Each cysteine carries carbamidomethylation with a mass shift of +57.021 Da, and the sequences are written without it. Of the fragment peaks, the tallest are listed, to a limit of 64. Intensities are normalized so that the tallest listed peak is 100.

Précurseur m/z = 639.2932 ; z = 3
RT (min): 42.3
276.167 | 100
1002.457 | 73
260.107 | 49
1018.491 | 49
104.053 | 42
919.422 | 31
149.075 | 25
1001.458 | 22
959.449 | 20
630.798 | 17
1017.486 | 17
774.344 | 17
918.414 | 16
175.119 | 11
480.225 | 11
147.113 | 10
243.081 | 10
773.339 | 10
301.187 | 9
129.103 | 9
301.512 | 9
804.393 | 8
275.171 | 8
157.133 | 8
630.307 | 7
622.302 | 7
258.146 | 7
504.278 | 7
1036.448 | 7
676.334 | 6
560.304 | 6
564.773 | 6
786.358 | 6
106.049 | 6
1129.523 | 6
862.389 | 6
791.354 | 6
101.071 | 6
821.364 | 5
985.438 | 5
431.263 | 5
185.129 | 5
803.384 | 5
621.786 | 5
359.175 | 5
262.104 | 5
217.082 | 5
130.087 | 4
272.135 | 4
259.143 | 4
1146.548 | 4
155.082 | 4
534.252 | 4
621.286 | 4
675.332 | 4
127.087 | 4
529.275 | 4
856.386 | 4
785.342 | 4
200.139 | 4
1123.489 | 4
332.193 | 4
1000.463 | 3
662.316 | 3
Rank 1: ALGQEDGNATPAEQSDGQK (0.90)
PTMs: none
Monoisotopic mass: 1914.8555 Da
Precursor error: +1.2 ppm
Cleavages seen: 11 of 18
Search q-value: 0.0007
Ions assigned:
- y9, 959.449
- y9²⁺, 480.225
- y1, 147.113
- y7-H2O, 773.339
- y1-H2O, 129.103
- y2, 275.171
- a2, 157.133
- y2-NH3, 258.146
- y8, 862.389
- y7, 791.354
- imm(Q), 101.071
- b2, 185.129
- y1-NH3, 130.087
- y5, 534.252
- b9, 856.386
- b8, 785.342
- y3, 332.193
- y6, 662.316
Probably mixed in: MQVDQDEGVQK, 2+, precursor 638.80. Ions: b2 260.107, b3 359.175, y4 431.263, y5 560.304, y6 675.332, y8 918.414, y9 1017.486

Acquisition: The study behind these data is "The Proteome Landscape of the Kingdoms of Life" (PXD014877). Recorded for this sample: organism: Gallus gallus; fraction: high-pH fraction 7. Protease for the digest: trypsin. Instrument used: Q Exactive. Fragmentation used: HCD.